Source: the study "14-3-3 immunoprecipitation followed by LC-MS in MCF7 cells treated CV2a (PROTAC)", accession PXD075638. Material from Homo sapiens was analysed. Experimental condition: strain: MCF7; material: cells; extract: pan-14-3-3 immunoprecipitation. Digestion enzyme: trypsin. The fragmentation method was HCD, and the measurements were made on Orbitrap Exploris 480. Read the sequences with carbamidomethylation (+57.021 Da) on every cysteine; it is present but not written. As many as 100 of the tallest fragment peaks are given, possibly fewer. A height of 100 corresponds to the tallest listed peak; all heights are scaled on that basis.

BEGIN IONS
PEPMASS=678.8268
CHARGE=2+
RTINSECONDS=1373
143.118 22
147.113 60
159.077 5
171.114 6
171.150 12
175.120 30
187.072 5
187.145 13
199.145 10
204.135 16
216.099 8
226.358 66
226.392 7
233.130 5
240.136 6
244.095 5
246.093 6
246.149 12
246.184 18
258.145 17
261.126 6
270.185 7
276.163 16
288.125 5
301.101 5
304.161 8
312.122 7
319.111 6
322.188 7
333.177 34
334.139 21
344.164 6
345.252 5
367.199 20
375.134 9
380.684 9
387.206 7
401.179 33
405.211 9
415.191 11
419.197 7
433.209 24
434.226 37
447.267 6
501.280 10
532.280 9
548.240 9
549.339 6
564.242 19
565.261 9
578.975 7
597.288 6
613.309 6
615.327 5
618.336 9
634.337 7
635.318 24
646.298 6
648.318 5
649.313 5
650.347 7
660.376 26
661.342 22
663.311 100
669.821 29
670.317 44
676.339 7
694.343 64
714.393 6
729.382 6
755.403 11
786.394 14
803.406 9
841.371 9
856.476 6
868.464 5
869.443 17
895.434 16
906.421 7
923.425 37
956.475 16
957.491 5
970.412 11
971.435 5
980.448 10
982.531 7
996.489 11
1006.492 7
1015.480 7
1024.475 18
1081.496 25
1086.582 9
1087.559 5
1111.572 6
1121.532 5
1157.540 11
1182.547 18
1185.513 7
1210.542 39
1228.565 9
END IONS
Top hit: REDYVPYTGEK (confidence 0.99)
Monoisotopic mass: 1355.6357 Da; Precursor error: +2.4 ppm; Explained intensity: 47%; Bond coverage: 8 of 10; Protein match: Tropomodulin-3 (TMOD3, Q9NYL9); Species: Homo sapiens; Neutral mass: 1355.639 Da; Peptide ends: one end was not made by the enzyme; Order not shown by the fragments: R1-D3
Peak annotations: 147.113 [y1 +K], 333.177 [y3 +GE], 434.226 [y4 +T], 597.288 [y5 +Y], 694.343 [y6 +P], 956.475 [y8 +YV], 401.179 [b3 +RED], 564.242 [b4 +Y], 663.311 [b5 +V], 380.684 [b6++ +P], 923.425 [b7 +Y], 1024.475 [b8 +T], 1081.496 [b9 +G], 1210.542 [b10 +E], 258.145 [y2-H2O], 635.318 [a5], 895.434 [a7], 1182.547 [a10], 669.821 [precursor-H2O++], 670.317 [precursor-NH3++], 159.077 [internal TG], 187.072 [internal GE], 233.130 [internal PY-CO], 261.126 [internal PY], 548.240 [internal PYTGE]